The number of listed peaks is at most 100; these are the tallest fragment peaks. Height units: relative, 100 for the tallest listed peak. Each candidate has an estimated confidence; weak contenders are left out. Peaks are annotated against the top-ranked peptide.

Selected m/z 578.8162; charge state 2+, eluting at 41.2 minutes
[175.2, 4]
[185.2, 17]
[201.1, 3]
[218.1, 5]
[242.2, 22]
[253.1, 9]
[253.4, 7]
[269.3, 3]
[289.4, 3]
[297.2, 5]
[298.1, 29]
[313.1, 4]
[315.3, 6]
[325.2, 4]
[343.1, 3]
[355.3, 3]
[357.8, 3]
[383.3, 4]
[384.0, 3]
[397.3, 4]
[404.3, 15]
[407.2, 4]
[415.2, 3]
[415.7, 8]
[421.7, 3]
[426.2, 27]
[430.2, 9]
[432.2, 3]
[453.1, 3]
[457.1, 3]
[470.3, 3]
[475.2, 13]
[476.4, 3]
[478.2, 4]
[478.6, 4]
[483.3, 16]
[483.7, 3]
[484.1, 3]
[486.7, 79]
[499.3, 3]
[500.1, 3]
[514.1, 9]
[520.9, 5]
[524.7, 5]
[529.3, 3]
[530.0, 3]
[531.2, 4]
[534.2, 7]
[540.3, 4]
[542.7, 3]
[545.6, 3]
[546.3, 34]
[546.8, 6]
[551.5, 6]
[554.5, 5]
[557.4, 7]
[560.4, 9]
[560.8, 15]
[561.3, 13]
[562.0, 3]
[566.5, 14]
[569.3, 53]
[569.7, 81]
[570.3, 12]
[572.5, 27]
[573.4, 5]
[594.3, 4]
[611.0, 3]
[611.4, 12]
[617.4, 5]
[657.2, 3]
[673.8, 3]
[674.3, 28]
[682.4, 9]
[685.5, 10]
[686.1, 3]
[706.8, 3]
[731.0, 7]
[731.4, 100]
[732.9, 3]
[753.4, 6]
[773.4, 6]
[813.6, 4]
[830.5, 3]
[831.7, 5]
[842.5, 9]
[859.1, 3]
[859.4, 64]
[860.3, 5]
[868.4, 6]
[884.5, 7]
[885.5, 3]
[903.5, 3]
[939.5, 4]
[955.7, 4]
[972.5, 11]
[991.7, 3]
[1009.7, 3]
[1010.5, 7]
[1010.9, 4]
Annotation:
218.1: y2 +AK
404.3: y4 +DA
475.2: y5 +A
546.3: y6 +A
617.4: y7 +A
674.3: y8 +G
731.4: y9 +G
859.4: y10 +Q
430.2: y10++
972.5: y11 +L
486.7: y11++
185.2: b2 +AL
298.1: b3 +L
426.2: b4 +Q
483.3: b5 +G
540.3: b6 +G
611.4: b7 +A
682.4: b8 +A
753.4: b9 +A
868.4: b10 +D
939.5: b11 +A
1010.5: b12 +A
529.3: y6-NH3
842.5: y10-NH3
594.3: b7-NH3
569.7: precursor-H2O++
476.4: y5 isotope
860.3: y10 isotope
Peptide candidates: {"ALLQGGAAADAAK": "very strong, 99%"}
Modified residues: none
Chemical formula: C49H85N15O17
Share of listed intensity explained: 58%
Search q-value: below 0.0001
Measured neutral mass: 1155.618 Da
Stretches of unproven order: A1-L2

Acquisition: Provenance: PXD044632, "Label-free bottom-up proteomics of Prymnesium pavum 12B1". The sample was sourced from Prymnesium parvum. The protease used was trypsin. The mass spectrometer used was Orbitrap Fusion, with CID as the fragmentation method. Fragment masses are of low resolution, good to about 0.5 m/z.